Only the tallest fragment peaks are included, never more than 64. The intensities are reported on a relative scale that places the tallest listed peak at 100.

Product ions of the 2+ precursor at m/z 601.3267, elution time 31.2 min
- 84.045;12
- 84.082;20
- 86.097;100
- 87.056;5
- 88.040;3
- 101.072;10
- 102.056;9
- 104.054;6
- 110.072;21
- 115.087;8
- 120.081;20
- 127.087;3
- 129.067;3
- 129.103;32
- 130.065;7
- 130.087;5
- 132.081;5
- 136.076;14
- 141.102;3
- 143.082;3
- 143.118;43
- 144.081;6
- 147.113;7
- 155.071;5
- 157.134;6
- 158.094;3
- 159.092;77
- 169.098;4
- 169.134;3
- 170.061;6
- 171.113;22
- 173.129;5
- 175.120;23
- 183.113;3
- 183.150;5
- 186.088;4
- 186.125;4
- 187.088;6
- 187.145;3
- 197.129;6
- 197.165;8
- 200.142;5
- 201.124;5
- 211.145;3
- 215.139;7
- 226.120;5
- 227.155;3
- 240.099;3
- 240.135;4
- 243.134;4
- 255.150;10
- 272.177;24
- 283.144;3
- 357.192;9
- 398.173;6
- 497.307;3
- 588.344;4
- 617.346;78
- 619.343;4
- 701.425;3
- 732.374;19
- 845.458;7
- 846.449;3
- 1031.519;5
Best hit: AVWIDPMTLR - 99%
Mods: none | Chemical formula: C55H88N14O14S | Calculated mass: 1200.6325 Da | Precursor error: +5.3 ppm | Intensity explained: 54% | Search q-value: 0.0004 | Taxon: Nitrospira moscoviensis | Measured neutral mass: 1200.639 Da | Stretches of unproven order: A1-V2, P6-L9
Assignments:
- 84.045;12 (?)
- 84.082;20 (?)
- 86.097;100 (immonium L/I)
- 87.056;5 (?)
- 88.040;3 (immonium D)
- 101.072;10 (?)
- 102.056;9 (?)
- 104.054;6 (immonium M)
- 110.072;21 (?)
- 115.087;8 (?)
- 120.081;20 (?)
- 127.087;3 (?)
- 129.067;3 (?)
- 129.103;32 (?)
- 130.065;7 (?)
- 130.087;5 (?)
- 132.081;5 (?)
- 136.076;14 (?)
- 141.102;3 (?)
- 143.082;3 (?)
- 143.118;43 (a2)
- 144.081;6 (?)
- 147.113;7 (?)
- 155.071;5 (?)
- 157.134;6 (?)
- 158.094;3 (y1-NH3)
- 159.092;77 (immonium W)
- 169.098;4 (?)
- 169.134;3 (?)
- 170.061;6 (?)
- 171.113;22 (b2)
- 173.129;5 (?)
- 175.120;23 (y1)
- 183.113;3 (?)
- 183.150;5 (?)
- 186.088;4 (?)
- 186.125;4 (?)
- 187.088;6 (?)
- 187.145;3 (TL-CO internal)
- 197.129;6 (TL-H2O internal)
- 197.165;8 (?)
- 200.142;5 (?)
- 201.124;5 (?)
- 211.145;3 (?)
- 215.139;7 (TL internal)
- 226.120;5 (?)
- 227.155;3 (?)
- 240.099;3 (?)
- 240.135;4 (?)
- 243.134;4 (?)
- 255.150;10 (?)
- 272.177;24 (?)
- 283.144;3 (?)
- 357.192;9 (b3)
- 398.173;6 (?)
- 497.307;3 (?)
- 588.344;4 (?)
- 617.346;78 (y5)
- 619.343;4 (?)
- 701.425;3 (?)
- 732.374;19 (y6)
- 845.458;7 (y7)
- 846.449;3 (?)
- 1031.519;5 (?)

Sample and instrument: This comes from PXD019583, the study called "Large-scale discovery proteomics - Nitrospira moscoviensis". Organism(s): Nitrospira moscoviensis. Protease for the digest: trypsin. The peptides were measured on Q Exactive.